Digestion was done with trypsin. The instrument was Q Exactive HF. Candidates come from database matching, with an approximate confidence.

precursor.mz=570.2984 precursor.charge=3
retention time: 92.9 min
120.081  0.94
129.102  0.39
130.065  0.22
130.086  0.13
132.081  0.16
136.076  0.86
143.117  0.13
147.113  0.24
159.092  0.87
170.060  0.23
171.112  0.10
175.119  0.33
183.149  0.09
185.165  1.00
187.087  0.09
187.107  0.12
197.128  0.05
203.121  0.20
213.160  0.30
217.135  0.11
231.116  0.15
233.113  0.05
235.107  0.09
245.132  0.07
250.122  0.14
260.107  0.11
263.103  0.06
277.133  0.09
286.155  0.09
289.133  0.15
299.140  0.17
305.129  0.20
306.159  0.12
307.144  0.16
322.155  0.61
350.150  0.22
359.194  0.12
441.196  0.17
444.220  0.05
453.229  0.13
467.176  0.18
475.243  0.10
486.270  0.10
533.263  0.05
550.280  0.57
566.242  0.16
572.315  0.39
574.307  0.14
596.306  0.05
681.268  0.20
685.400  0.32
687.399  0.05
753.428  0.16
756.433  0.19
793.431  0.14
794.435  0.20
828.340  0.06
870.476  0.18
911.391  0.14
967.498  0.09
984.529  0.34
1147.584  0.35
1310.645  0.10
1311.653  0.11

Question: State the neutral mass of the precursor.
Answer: 1707.873 Da, where the mass equals 3 times (m/z − 1.00728).

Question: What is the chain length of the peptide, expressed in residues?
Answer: Residues: 14.

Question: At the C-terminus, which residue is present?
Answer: Lysine, symbol K.

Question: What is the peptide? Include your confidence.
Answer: LVWYYNNALGRPDK (confidence 0.99)

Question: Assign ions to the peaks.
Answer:
mz,ion
129.10,y1-H2O
130.09,y1-NH3
136.08,immonium Y
143.12,int(LG-CO)
147.11,y1
159.09,immonium W
171.11,int(LG)
185.17,a2
213.16,b2
286.16,int(VW)
322.16,int(WY-CO)
350.15,int(WY)
359.19,y3
572.32,y5
574.31,y10++
685.40,y6
756.43,y7
870.48,y8
967.50,y9-NH3
984.53,y9
1147.58,y10
1310.65,y11
1311.65,y11 iso1

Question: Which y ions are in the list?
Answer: y1, y3, y5, y6, y7, y8, y9, y10 and y11.